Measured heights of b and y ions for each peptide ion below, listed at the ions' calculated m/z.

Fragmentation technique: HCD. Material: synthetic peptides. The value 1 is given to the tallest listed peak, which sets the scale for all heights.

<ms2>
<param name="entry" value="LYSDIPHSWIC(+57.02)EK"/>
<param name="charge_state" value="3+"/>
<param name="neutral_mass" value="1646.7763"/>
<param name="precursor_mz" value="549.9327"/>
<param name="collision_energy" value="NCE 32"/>
<Mz>147.113 276.155 277.155 364.187 436.186 479.214 480.224 528.750 549.270 550.264 585.292 642.806 686.322 686.821 735.349 767.853 822.381 959.440 1056.493 1099.521 1169.577 1284.604 1371.636</Mz>
<ab>0.09 0.05 0.14 0.01 0.18 0.03 0.29 1.00 0.12 0.07 0.15 0.04 0.41 0.26 0.11 0.15 0.34 0.15 0.61 0.01 0.01 0.01 0.01</ab>
<ion>"y1" "y2" "b2" "b3" "y3" "b4" "y7++" "y8++" "y4" "b9++" "y9++" "y10++" "y11++" "b11++" "y5" "y12++" "y6" "y7" "y8" "b9" "y9" "y10" "y11"</ion>
</ms2>

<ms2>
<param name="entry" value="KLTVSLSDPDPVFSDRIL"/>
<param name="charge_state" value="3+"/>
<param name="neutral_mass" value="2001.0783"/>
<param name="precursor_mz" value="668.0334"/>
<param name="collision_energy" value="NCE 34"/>
<Mz>132.102 242.186 245.186 343.234 365.229 375.711 401.287 422.742 442.302 471.269 473.771 516.314 528.782 529.334 577.309 579.811 603.346 626.843 637.325 642.419 729.451 750.414 844.477 849.483 879.457 941.530 946.536 1056.557 1061.563 1153.610 1158.615 1252.678</Mz>
<ab>0.03 0.03 0.01 0.04 0.01 0.02 0.11 0.01 0.10 0.01 0.29 0.07 0.02 0.05 0.05 0.02 0.34 0.01 0.03 0.09 0.05 1.00 0.31 0.16 0.01 0.01 0.28 0.28 0.02 0.01 0.01 0.02</ab>
<ion>"y1" "b2" "y2" "b3" "b7++" "y6++" "y3" "b8++" "b4" "b9++" "y8++" "y4" "b10++" "b5" "b11++" "y10++" "y5" "b12++" "y11++" "b6" "b7" "y6" "b8" "y7" "b16++" "b9" "y8" "b10" "y9" "b11" "y10" "b12"</ion>
</ms2>

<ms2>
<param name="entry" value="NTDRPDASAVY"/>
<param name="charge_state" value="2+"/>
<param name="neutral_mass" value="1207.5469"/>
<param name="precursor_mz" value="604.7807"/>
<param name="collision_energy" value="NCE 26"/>
<Mz>182.081 216.098 281.150 352.187 385.675 429.191 464.710 487.226 514.244 699.306 722.336 770.343 857.375 878.437 928.412 993.464 1027.480</Mz>
<ab>0.29 0.02 0.15 0.01 0.01 0.07 0.22 0.02 0.09 0.02 0.01 0.04 0.09 0.01 1.00 0.02 0.38</ab>
<ion>"y1" "b2" "y2" "y3" "b7++" "b8++" "b9++" "b4" "b10++" "b6" "y7" "b7" "b8" "y8" "b9" "y9" "b10"</ion>
</ms2>